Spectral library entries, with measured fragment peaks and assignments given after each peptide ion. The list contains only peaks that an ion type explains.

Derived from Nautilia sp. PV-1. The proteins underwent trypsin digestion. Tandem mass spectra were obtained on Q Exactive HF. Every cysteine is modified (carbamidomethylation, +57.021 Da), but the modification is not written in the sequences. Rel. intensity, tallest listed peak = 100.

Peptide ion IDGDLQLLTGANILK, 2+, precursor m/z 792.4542
129.10	43	y1-H2O
130.09	10	y1-NH3
147.11	14	y1
200.14	100	int. NI-CO
201.12	13	a2
215.14	7	int. LT
228.13	66	int. NI
229.12	22	b2
242.15	31	int. LQ
260.20	24	y2
286.14	33	b3
288.08	41	int. DGD
341.22	26	int. NIL
373.17	8	a4
383.16	8	b4-H2O
401.17	77	b4
487.32	10	y4
615.38	36	y6
642.31	33	b6
716.43	66	y7
755.39	8	b7
829.51	76	y8
942.60	73	y9
1053.63	26	y10-NH3
1070.66	39	y10
1355.79	10	y13
Confidence: confident, 99%